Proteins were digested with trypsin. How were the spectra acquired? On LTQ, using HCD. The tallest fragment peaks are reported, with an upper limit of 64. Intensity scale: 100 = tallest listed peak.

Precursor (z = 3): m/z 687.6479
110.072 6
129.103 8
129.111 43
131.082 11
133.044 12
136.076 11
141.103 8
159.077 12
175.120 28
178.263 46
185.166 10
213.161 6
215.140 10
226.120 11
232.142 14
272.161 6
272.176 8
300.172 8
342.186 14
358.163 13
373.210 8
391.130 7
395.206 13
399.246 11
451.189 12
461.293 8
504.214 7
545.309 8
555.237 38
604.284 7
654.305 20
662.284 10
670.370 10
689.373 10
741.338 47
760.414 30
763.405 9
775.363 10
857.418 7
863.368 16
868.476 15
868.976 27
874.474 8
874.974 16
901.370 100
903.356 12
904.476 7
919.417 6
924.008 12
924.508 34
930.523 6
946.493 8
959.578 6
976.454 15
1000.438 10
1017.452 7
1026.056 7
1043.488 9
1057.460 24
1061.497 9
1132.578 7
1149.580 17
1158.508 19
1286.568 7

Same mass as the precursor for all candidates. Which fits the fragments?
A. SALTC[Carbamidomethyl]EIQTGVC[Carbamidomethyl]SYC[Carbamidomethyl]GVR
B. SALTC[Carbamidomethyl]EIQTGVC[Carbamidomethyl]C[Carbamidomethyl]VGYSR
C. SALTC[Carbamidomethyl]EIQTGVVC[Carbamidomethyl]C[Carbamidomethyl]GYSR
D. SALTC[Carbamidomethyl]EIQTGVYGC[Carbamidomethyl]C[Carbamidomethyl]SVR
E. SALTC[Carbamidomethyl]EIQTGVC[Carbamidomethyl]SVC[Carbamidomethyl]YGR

The answer is E. b and y ion matches: 15 for A, 14 for B, 13 for C, 13 for D and 18 for E.

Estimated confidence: 0.99
Explained peaks: {"131.082": "a2", "133.044": "Imm-C(cam)", "136.076": "Imm-Y", "159.077": "b2", "175.120": "y1", "215.140": "internal LT", "232.142": "y2", "272.161": "b3", "373.210": "b4", "391.130": "internal TC[Carbamidomethyl]E", "395.206": "y3", "451.189": "y7²⁺", "504.214": "internal LTC[Carbamidomethyl]E", "555.237": "y4", "654.305": "y5", "662.284": "b6", "741.338": "y6", "775.363": "b7", "901.370": "y7", "1000.438": "y8", "1043.488": "b10-H2O", "1057.460": "y9", "1061.497": "b10", "1158.508": "y10", "1286.568": "y11"}